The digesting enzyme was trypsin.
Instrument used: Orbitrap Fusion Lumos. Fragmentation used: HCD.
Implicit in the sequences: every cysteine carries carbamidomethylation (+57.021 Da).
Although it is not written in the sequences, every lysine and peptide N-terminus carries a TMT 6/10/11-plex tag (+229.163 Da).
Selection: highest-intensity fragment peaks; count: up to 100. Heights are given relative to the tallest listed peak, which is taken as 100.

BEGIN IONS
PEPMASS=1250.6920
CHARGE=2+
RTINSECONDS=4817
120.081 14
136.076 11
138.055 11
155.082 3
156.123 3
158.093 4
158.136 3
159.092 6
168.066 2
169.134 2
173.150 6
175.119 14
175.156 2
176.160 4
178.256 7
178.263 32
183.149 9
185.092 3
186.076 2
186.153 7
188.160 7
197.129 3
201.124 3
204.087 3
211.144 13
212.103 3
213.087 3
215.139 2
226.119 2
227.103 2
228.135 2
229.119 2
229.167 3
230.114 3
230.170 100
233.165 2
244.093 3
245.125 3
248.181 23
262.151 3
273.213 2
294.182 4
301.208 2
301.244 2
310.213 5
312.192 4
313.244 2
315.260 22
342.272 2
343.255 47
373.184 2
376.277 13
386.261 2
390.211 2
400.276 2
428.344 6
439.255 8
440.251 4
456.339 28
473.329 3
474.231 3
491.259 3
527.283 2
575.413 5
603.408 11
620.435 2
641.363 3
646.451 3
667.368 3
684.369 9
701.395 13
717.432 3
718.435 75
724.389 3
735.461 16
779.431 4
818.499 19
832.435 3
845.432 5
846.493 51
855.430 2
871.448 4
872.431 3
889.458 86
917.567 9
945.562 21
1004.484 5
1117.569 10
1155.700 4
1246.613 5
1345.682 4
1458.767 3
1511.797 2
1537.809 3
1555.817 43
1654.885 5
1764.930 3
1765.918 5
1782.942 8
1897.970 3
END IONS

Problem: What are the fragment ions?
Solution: 175.119 -> y1, 262.151 -> y2, 390.211 -> y3, 491.259 -> y4, 701.395 -> y6, 832.435 -> y7, 889.458 -> y8, 1004.484 -> y9, 1117.569 -> y10, 1246.613 -> y11, 1345.682 -> y12, 1458.767 -> y13, 1555.817 -> y14, 1654.885 -> y15, 1782.942 -> y16, 1897.970 -> y17, 343.255 -> b1, 456.339 -> b2, 603.408 -> b3, 718.435 -> b4, 846.493 -> b5, 945.562 -> b6, 1155.700 -> b8, 158.093 -> y1-NH3, 245.125 -> y2-NH3, 373.184 -> y3-NH3, 474.231 -> y4-NH3, 684.369 -> y6-NH3, 871.448 -> y8-H2O, 872.431 -> y8-NH3, 1537.809 -> y14-H2O, 1764.930 -> y16-H2O, 1765.918 -> y16-NH3, 315.260 -> a1, 428.344 -> a2, 575.413 -> a3, 818.499 -> a5, 917.567 -> a6, 169.134 -> internal VP-CO, 183.149 -> internal PL-CO, 197.129 -> internal VP, 201.124 -> internal VE-CO, 211.144 -> internal PL, 212.103 -> internal TQ-H2O, 215.139 -> internal LT, 228.135 -> internal QV, 229.119 -> internal VE, 230.114 -> internal TQ, 244.093 -> internal DQ, 294.182 -> internal PLT-H2O, 310.213 -> internal VPL, 312.192 -> internal PLT, 439.255 -> internal PLVE, 440.251 -> internal PLTQ, 527.283 -> internal PLTQS, 667.368 -> internal PLVEID, 120.081 -> Imm-F, 230.170 -> tag ion

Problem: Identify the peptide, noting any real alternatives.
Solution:
- LLFDQVPLVEIDGMPLTQSR (confident, 99%)

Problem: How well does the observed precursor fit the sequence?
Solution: The calculated m/z equals 1250.6878; accordingly, the error equals +3.4 ppm.

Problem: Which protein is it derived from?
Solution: Glutathione S-transferase (H671_4g12947, A0A061I6A0), residues 63 to 82; it is shared, with other genes numbering 1.

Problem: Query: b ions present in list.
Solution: b1, b2, b3, b4, b5, b6 and b8.